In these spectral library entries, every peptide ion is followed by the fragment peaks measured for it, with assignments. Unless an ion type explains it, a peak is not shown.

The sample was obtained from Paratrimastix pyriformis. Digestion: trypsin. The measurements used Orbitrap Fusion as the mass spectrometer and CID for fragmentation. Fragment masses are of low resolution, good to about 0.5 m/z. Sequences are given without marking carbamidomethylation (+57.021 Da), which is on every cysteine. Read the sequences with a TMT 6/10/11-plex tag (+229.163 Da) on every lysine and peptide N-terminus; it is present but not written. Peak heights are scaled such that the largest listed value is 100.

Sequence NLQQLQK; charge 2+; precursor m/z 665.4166
mass=316.3, height=5 = a1;
mass=344.3, height=28 = b1;
mass=376.2, height=29 = y1;
mass=429.4, height=10 = a2;
mass=457.4, height=22 = b2;
mass=487.3, height=6 = y2-NH3;
mass=504.3, height=23 = y2;
mass=585.4, height=25 = b3;
mass=586.4, height=6 = b3 M+1;
mass=617.5, height=28 = y3;
mass=656.8, height=100 = precursor-H2O++;
mass=685.4, height=4 = a4;
mass=713.4, height=25 = b4;
mass=728.6, height=6 = y4-NH3;
mass=745.5, height=24 = y4;
mass=826.5, height=25 = b5;
mass=856.5, height=13 = y5-NH3;
mass=873.8, height=40 = y5;
mass=954.6, height=22 = b6;
mass=986.7, height=19 = y6
Estimated confidence: very strong, 99%

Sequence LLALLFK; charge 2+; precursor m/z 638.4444
mass=315.3, height=18 = a1;
mass=343.3, height=36 = b1;
mass=376.3, height=44 = y1;
mass=428.3, height=5 = a2;
mass=456.3, height=52 = b2;
mass=499.3, height=4 = a3;
mass=523.3, height=65 = y2;
mass=524.1, height=7 = y2 M+1;
mass=527.4, height=100 = b3;
mass=528.3, height=8 = b3 M+1;
mass=629.3, height=13 = precursor-H2O++;
mass=725.5, height=4 = a5;
mass=749.4, height=47 = y4;
mass=750.4, height=3 = y4 M+1;
mass=753.5, height=59 = b5;
mass=754.5, height=4 = b5 M+1;
mass=820.6, height=52 = y5;
mass=900.6, height=18 = b6;
mass=933.7, height=56 = y6;
mass=934.9, height=4 = y6 M+1
Estimated confidence: strong, 95%

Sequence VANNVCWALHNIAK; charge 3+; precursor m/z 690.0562
mass=376.3, height=19 = y1;
mass=406.5, height=28 = y5++;
mass=447.3, height=49 = y2;
mass=448.4, height=13 = y2 M+1;
mass=537.4, height=11 = b7++;
mass=560.4, height=35 = y3;
mass=561.4, height=12 = y3 M+1;
mass=573.1, height=12 = b8++;
mass=591.6, height=5 = y8++;
mass=628.4, height=8 = b4;
mass=657.4, height=5 = y4-NH3;
mass=674.4, height=62 = y4;
mass=675.5, height=26 = y4 M+1;
mass=698.2, height=15 = b10++;
mass=727.5, height=18 = b5;
mass=755.2, height=73 = b11++;
mass=811.8, height=100 = b12++;
mass=847.3, height=18 = b13++;
mass=870.9, height=12 = y13++;
mass=887.4, height=19 = b6;
mass=888.5, height=9 = b6 M+1;
mass=924.6, height=7 = y6;
mass=1144.6, height=13 = b8;
mass=1145.6, height=12 = b8 M+1;
mass=1257.8, height=24 = b9
Estimated confidence: very strong, 99%

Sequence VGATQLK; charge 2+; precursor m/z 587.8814
mass=301.3, height=38 = a1;
mass=329.3, height=36 = b1;
mass=376.3, height=45 = y1;
mass=386.3, height=16 = b2;
mass=429.3, height=8 = a3;
mass=457.3, height=27 = b3;
mass=489.4, height=28 = y2;
mass=558.3, height=17 = b4;
mass=579.0, height=71 = precursor-H2O++;
mass=617.4, height=21 = y3;
mass=686.4, height=26 = b5;
mass=718.5, height=39 = y4;
mass=789.5, height=13 = y5;
mass=799.5, height=31 = b6;
mass=846.5, height=100 = y6
Estimated confidence: very strong, 99%